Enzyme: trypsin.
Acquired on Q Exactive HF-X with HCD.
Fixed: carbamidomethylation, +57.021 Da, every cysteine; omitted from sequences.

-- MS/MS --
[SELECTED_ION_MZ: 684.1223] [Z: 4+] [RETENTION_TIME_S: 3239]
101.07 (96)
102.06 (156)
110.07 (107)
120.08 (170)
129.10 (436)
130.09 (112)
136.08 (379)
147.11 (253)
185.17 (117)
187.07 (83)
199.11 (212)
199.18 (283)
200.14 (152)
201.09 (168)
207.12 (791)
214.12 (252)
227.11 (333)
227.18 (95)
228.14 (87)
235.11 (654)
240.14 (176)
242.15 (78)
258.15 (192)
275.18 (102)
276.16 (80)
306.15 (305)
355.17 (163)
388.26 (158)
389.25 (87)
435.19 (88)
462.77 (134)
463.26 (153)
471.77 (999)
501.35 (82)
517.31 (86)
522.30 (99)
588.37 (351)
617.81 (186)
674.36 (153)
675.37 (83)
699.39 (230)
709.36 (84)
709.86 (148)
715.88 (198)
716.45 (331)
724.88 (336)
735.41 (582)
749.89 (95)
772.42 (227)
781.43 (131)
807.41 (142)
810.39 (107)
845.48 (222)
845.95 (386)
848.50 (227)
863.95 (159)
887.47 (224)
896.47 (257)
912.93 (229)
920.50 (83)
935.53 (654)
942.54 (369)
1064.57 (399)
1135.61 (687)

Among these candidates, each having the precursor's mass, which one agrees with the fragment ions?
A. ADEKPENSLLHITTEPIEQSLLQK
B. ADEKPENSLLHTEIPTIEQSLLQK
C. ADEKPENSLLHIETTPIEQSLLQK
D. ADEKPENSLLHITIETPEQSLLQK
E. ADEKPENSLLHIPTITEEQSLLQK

ADEKPENSLLHITIETPEQSLLQK, choice D. For the b and y ions, the match counts are 10 for A, 8 for B, 9 for C, 15 for D and 9 for E.

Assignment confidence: very strong, 99%
Fragment annotation:
* 147.11 = y1
* 275.18 = y2
* 388.26 = y3
* 501.35 = y4
* 845.48 = y7
* 942.54 = y8
* 471.77 = y8^2
* 522.30 = y9^2
* 187.07 = b2
* 617.81 = b11^2
* 674.36 = b12^2
* 724.88 = b13^2
* 781.43 = b14^2
* 845.95 = b15^2
* 896.47 = b16^2
* 129.10 = y1-H2O
* 130.09 = y1-NH3
* 258.15 = y2-NH3
* 462.77 = y8-H2O^2
* 463.26 = y8-NH3^2
* 715.88 = b13-H2O^2
* 772.42 = b14-H2O^2
* 887.47 = b16-H2O^2
* 355.17 = int PEQ
* 101.07 = imm. Q
* 102.06 = imm. E
* 110.07 = imm. H